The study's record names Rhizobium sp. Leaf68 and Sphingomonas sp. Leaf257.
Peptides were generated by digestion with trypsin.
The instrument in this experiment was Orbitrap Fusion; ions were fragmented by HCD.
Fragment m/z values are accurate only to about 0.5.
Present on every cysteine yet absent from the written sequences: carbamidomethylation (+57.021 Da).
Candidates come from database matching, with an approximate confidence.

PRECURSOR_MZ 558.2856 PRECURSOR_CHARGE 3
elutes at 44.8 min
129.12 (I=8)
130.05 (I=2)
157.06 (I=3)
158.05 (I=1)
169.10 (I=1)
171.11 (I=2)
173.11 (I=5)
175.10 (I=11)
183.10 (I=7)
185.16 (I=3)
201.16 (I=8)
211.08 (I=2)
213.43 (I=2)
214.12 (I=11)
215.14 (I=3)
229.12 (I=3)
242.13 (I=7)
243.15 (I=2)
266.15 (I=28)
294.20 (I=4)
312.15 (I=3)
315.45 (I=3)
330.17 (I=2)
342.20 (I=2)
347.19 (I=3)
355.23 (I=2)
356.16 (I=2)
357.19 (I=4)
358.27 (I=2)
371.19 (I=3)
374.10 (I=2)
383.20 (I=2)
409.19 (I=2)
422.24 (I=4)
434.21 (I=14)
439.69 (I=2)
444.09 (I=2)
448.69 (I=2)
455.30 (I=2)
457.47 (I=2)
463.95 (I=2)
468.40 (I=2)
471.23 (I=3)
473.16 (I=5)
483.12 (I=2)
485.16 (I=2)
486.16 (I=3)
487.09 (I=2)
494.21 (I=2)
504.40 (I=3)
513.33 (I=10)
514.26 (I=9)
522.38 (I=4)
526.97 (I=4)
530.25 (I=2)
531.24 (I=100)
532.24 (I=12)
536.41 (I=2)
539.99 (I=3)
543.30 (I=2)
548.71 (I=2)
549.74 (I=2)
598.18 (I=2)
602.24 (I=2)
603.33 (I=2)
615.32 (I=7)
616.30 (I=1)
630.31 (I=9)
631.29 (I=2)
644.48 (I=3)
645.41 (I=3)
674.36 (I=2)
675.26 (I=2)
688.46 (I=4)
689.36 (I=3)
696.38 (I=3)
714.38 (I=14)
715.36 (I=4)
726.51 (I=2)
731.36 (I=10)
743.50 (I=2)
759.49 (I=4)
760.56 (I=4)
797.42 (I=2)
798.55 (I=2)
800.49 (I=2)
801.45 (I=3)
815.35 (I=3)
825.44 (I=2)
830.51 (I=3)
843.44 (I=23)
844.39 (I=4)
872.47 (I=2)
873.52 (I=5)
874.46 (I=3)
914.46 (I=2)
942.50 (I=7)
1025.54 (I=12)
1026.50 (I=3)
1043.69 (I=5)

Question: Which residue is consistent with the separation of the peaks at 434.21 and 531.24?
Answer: A difference of 97.03 is observed; it matches proline (P), residue mass 97.05.

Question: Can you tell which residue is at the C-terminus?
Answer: R (arginine).

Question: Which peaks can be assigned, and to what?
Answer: {"175.10": "y1 +R", "347.19": "y3 +GD", "434.21": "y4 +S", "531.24": "y5 +P", "266.15": "y5^2+", "630.31": "y6 +V", "731.36": "y7 +T", "830.51": "y8 +V", "242.13": "b2 +KL", "357.19": "b3 +D", "486.16": "b4 +E", "615.32": "b5 +E", "714.38": "b6 +V", "843.44": "b7 +E", "422.24": "b7^2+", "942.50": "b8 +V", "522.38": "b9^2+ +T", "696.38": "b6-H2O", "1025.54": "b9-H2O", "214.12": "a2", "513.33": "b9-H2O^2+ or y5-H2O", "532.24": "y5 isotope", "616.30": "b5 isotope", "631.29": "y6 isotope", "715.36": "b6 isotope", "844.39": "b7 isotope"}

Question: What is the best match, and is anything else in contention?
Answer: KLDEEVEVTVPSGDR
Conf.: near certain, 99%

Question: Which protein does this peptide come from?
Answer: Transcription elongation factor GreA (greA, A0ABU5LNF1, Sphingomonas sanguinis), residues 134 to 148.

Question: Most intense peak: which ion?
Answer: The ion observed at m/z 531.24 is y5. It represents the last 5 residues (PSGDR), charge 1+.